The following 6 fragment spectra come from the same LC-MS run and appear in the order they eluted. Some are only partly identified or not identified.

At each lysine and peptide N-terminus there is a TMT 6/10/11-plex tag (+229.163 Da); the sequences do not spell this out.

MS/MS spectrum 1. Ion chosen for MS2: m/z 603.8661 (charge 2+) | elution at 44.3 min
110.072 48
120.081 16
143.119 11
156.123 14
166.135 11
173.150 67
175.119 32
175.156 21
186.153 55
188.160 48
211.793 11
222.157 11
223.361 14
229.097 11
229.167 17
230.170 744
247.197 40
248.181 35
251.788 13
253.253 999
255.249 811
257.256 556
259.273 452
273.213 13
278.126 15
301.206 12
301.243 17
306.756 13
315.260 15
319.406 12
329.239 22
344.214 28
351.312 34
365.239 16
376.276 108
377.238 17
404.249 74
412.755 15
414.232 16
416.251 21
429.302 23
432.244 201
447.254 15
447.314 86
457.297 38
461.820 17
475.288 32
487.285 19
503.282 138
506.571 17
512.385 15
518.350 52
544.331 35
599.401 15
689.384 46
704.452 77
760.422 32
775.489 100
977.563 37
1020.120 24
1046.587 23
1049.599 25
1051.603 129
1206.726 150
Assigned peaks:
ion	m/z
y1 +K	376.276
y2 +A	447.314
y3 +A	518.350
y6 +SLG	775.489
b2 +MA	432.244
b5 +SLG	689.384
b6 +A	760.422
y2-H2O	429.302
b2-H2O	414.232
a2	404.249
precursor	1206.726
intact tag	230.170
Putative peptide: MASLGAAK, possible; TFPNAAK, unlikely
The evidence is split between these peptides.
Measured neutral mass: 1205.718 Da

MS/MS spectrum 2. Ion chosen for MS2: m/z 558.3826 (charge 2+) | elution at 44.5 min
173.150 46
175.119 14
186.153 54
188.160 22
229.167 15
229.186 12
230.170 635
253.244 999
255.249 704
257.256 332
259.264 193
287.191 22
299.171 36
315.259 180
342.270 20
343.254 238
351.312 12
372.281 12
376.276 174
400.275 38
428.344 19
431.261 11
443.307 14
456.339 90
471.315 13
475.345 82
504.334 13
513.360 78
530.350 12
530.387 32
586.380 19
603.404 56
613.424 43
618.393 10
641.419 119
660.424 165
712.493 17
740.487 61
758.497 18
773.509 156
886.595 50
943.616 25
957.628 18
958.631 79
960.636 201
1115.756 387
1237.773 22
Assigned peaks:
ion	m/z
y1 +K	376.276
y2 +V	475.345
y6	773.509
b1 +I	343.254
b2 +G	400.275
b3 +A	471.315
b5 +LG	641.419
b6 +V	740.487
a1	315.259
a2	372.281
a5	613.424
a6	712.493
precursor	1115.756
intact tag	230.170
Putative peptide: IGALGVK, possible
Measured neutral mass: 1114.751 Da

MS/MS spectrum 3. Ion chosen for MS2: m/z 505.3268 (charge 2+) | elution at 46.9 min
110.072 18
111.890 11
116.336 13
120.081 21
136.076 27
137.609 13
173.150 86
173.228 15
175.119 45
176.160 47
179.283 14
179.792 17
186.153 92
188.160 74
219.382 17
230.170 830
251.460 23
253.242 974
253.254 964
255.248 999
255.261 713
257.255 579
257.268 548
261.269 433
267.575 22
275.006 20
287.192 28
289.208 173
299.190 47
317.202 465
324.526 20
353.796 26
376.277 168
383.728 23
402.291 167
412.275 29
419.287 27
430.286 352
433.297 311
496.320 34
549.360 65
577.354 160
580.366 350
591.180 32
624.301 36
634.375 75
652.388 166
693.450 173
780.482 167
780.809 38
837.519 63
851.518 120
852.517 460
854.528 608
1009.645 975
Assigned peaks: nothing assigned
Putative peptide: unidentified
Measured neutral mass: 1008.639 Da

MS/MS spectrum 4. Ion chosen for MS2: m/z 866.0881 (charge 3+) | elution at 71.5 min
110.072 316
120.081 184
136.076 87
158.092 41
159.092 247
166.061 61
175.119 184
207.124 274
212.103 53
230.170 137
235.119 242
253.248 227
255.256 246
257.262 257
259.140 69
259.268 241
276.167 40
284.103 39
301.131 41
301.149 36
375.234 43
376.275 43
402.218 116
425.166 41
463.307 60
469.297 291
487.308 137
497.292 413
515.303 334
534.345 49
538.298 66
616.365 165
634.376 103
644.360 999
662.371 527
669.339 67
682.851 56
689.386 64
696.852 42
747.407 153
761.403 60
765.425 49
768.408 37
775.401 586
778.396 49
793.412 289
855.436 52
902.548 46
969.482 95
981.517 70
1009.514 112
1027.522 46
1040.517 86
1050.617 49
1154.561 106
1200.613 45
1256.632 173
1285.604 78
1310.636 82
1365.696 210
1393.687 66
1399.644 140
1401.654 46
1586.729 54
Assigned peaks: nothing assigned
Putative peptide: not identified
Measured neutral mass: 2595.242 Da

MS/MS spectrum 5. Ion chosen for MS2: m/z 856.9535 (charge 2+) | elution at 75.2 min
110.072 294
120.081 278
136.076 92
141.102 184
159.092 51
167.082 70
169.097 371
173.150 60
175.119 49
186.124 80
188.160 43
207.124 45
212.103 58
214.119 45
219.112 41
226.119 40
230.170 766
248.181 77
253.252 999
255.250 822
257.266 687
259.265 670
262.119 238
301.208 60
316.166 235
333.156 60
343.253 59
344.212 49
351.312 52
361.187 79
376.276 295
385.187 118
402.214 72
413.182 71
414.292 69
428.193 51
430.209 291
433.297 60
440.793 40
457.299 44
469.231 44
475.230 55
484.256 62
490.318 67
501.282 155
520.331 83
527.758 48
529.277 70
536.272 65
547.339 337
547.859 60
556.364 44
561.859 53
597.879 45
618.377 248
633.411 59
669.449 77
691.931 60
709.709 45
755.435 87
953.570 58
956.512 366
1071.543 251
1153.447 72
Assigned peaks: nothing assigned
Putative peptide: unassigned
Measured neutral mass: 1711.892 Da

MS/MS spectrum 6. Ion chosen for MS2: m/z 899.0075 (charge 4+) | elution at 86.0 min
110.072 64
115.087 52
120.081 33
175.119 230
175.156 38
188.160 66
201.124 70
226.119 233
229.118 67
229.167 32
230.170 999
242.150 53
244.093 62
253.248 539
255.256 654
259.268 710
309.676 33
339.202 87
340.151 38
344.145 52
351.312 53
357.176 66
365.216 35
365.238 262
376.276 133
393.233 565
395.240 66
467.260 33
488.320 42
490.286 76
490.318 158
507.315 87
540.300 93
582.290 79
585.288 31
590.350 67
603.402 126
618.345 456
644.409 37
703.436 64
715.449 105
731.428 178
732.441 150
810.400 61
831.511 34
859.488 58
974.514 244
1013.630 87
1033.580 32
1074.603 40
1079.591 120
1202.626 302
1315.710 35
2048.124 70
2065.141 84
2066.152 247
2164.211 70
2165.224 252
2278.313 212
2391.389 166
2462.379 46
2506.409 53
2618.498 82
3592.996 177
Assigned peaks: nothing assigned
Putative peptide: no peptide assigned
Measured neutral mass: 3592.001 Da

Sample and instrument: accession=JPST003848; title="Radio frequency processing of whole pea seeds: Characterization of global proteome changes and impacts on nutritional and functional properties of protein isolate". The sample was obtained from Lathyrus oleraceus subsp. oleraceus. Sample conditions: material: seed protein isolate. The digest was prepared with trypsin. Measurements were performed with Q Exactive as the instrument.